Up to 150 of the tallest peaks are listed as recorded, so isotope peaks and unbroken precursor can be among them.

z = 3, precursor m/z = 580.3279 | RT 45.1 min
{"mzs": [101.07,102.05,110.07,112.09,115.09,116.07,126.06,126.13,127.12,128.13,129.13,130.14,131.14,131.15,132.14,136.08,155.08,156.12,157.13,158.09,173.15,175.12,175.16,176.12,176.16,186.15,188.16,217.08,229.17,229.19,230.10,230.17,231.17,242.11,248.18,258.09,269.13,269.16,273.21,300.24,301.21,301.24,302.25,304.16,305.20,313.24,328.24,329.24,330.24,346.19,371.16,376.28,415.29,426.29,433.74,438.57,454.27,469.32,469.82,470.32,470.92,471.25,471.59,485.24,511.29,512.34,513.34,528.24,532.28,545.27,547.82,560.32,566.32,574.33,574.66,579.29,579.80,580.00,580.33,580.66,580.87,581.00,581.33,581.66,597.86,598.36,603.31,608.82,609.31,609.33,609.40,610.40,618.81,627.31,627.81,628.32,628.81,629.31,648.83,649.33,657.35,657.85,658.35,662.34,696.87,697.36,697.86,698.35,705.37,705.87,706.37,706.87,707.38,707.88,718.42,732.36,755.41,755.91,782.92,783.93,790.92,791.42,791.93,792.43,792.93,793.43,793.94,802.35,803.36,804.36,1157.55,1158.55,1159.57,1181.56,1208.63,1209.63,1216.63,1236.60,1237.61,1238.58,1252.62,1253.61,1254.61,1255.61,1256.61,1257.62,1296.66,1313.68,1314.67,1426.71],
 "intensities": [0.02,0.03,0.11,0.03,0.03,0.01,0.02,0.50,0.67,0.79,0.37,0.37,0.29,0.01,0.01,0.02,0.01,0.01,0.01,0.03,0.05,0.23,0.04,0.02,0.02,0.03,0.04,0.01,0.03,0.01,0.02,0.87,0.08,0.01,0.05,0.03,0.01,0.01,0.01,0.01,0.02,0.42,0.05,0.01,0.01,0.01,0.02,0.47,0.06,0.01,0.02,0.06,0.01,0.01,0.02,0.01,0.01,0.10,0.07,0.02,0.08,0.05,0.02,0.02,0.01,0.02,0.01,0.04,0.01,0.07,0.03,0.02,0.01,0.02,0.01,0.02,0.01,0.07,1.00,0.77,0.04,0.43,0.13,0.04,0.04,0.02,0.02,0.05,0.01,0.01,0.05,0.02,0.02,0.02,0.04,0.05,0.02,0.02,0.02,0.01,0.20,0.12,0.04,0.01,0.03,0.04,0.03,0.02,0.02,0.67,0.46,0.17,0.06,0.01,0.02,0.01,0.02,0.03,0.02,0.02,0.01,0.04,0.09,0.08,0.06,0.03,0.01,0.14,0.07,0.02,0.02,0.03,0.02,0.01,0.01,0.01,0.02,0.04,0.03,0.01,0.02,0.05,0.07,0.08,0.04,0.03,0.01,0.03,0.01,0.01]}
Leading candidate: [TMT6plex]-VPPGK[TMT6plex]PC[Carbamidomethyl]PGSER
Reliability: firm, 99%
Calculated monoisotopic mass: 1737.9602 Da | Error: +1.0 ppm | Explained intensity: 82% | Backbone bonds with an ion: 7 of 11 | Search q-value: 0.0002
Labelled peaks: 175.12 = y1, 304.16 = y2, 545.27 = y5, 802.35 = y7, 1216.63 = y9, 608.82 = y9++, 1313.68 = y10, 657.35 = y10++, 438.57 = y10+++, 705.87 = y11++, 470.92 = y11+++, 329.24 = b1, 426.29 = b2, 469.32 = b5++, 597.86 = b7++, 158.09 = y1-NH3, 528.24 = y5-NH3, 1296.66 = y10-NH3, 648.83 = y10-NH3++, 696.87 = y11-H2O++, 697.36 = y11-NH3++, 301.24 = a1, 574.33 = parent-H2O+++, 580.33 = parent+++, 155.08 = PG internal, 217.08 = SE internal, 230.10 = PC[Carbamidomethyl]-CO internal, 242.11 = PGS internal, 258.09 = PC[Carbamidomethyl] internal, 371.16 = PGSE internal, 415.29 = GK[TMT6plex] internal, 512.34 = PGK[TMT6plex] internal, 102.05 = Imm-E, 112.09 = Imm-R-NH3, 230.17 = cleaved tag, 126.13 = reporter, 127.12 = reporter, 128.13 = reporter, 129.13 = reporter, 130.14 = reporter, 131.14 = reporter, 131.15 = reporter, 132.14 = reporter isotope, 176.12 = y1 isotope, 231.17 = cleaved tag isotope, 302.25 = a1 isotope, 330.24 = b1 isotope, 469.82 = b5++ isotope, 470.32 = b5++ 2nd isotope, 471.25 = y11+++ isotope, 471.59 = y11+++ 2nd isotope, 513.34 = PGK[TMT6plex] internal isotope, 574.66 = parent-H2O+++ isotope, 580.66 = parent+++ isotope, 581.00 = parent+++ 2nd isotope, 581.33 = parent+++ 3rd isotope, 598.36 = b7++ isotope, 649.33 = y10-NH3++ isotope, 657.85 = y10++ isotope, 658.35 = y10++ 2nd isotope, 697.86 = y11-NH3++ isotope, 706.37 = y11++ isotope, 706.87 = y11++ 2nd isotope, 707.38 = y11++ 3rd isotope, 803.36 = y7 isotope, 804.36 = y7 2nd isotope, 1314.67 = y10 isotope

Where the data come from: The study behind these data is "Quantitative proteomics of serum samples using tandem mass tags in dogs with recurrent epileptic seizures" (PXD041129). The sample was obtained from Canis lupus. Sample details: material: serum. Proteins were proteolysed with trypsin. Instrument for these spectra: Q Exactive.